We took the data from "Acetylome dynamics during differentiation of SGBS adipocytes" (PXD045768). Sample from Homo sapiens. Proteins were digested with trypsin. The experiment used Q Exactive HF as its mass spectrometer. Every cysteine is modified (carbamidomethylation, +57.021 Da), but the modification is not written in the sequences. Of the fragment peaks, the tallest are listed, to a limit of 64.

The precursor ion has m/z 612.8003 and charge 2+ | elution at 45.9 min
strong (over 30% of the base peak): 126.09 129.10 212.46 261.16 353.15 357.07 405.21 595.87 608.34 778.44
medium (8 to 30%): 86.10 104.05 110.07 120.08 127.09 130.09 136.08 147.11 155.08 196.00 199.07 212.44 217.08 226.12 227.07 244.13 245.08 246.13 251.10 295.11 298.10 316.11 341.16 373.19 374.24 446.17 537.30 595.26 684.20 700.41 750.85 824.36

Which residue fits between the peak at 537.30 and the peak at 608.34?
The gap is 71.04, which matches alanine (A), residue mass 71.04.

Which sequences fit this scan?
EDAMK(ac)AYINK (0.99)

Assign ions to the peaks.
147.11 -> y1, 261.16 -> y2, 374.24 -> y3, 537.30 -> y4, 608.34 -> y5, 778.44 -> y6, 245.08 -> b2, 316.11 -> b3, 129.10 -> y1-H2O, 130.09 -> y1-NH3, 244.13 -> y2-NH3, 227.07 -> b2-H2O, 298.10 -> b3-H2O, 217.08 -> a2, 373.19 -> AMK(ac) internal, 405.21 -> K(ac)AY internal, 86.10 -> L/I immonium, 104.05 -> M immonium, 126.09 -> K(ac)-NH3 immonium, 136.08 -> Y immonium

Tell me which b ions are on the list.
b2 and b3.

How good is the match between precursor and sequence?
theoretical_mz=612.8001; error=+0.3 ppm.